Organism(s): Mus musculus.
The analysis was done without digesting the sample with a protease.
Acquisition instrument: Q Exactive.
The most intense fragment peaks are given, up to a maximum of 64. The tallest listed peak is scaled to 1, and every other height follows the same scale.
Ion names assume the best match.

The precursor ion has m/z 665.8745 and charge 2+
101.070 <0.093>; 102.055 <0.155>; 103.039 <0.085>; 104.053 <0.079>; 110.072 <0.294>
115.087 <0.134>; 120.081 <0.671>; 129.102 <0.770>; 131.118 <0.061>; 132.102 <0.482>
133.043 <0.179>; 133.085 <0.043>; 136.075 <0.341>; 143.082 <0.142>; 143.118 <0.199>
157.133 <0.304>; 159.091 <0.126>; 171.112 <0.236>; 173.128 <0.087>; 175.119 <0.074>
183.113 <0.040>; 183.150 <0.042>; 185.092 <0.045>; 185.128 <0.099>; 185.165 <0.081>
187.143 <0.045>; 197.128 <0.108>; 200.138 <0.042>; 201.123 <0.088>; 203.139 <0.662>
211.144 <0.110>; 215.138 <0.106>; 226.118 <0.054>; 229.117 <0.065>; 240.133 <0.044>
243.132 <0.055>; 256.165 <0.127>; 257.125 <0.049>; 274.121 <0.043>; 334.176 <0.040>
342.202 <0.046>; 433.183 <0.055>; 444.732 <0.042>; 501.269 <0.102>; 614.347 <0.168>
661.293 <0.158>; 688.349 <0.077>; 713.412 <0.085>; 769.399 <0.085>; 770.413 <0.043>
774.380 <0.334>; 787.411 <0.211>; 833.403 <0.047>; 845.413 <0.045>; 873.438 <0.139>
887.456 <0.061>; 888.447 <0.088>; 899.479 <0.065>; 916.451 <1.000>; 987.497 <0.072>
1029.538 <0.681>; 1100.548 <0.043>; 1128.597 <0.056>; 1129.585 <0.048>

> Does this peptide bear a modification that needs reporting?
Yes. To be listed: carbamidomethylation on C4.

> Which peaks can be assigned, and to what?
132.10 y1 +I; 203.14 y2 +A; 143.08 b2 +AA; 256.17 b3 +I; 688.35 b7; 787.41 b8 +V; 916.45 b9 +E; 1029.54 b10 +I; 1128.60 b11 +V; 185.13 y2-H2O; 769.40 b8-H2O; 115.09 a2; 342.20 int. VEI; 433.18 int. C[Carbamidomethyl]SGK; 102.06 imm(E); 133.04 imm(C(cam))

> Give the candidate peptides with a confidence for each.
AAIC[Carbamidomethyl]SGKVEIVAI, probability 0.99

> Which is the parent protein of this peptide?
Glyceraldehyde-3-phosphate dehydrogenase (Gapdh, P16858), residues 19 to 31 (shared; other genes: 1).